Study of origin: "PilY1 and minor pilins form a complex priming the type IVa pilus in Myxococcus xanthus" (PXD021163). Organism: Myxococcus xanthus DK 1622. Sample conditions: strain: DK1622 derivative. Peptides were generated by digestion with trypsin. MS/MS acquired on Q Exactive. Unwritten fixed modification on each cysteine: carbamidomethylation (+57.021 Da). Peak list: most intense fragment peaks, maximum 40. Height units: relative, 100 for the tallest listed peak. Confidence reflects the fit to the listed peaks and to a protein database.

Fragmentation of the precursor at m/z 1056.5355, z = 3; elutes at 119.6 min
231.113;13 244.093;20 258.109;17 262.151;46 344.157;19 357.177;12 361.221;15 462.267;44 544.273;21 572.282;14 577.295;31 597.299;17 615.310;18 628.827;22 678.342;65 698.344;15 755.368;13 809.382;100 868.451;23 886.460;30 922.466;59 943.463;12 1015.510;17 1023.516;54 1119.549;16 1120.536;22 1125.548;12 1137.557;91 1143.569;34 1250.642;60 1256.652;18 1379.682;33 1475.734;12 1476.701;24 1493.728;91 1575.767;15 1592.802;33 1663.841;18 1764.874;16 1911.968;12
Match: TVSQQATGIEQIFTAVNELNTLMTDTVSR, almost certain, 99%
PTMs: none | Elemental formula: C134H223N37O49S | Precursor mass error: +1.0 ppm | Share of listed intensity explained: 93% | Taxon: Myxococcus xanthus | Neutral mass: 3166.585 Da | Order not shown by the fragments: T1-Q5, T7-I9, S28-R29
Peaks accounted for:
* 809.38 = y7
* 1137.56 = y10
* 1493.73 = y13
* 678.34 = y6
* 1250.64 = y11
* 922.47 = y8
* 1023.52 = y9
* 262.15 = y2
* 462.27 = y4
* 1143.57 = b11
* 1592.80 = y14
* 1379.68 = y12
* 577.30 = y5
* 886.46 = b9
* 1476.70 = y13-NH3
* 868.45 = b9-H2O
* 1120.54 = y10-NH3
* 544.27 = b5
* 244.09 = NE internal
* 344.16 = SQQ internal
* 615.31 = b6
* 1663.84 = y15
* 1256.65 = b12
* 597.30 = b6-H2O
* 258.11 = EQ internal
* 1015.51 = b10
* 1119.55 = y10-H2O
* 1764.87 = y16
* 361.22 = y3
* 698.34 = b7-H2O
* 1575.77 = y14-NH3
* 755.37 = b8-H2O
* 357.18 = NEL internal
* 1125.55 = b11-H2O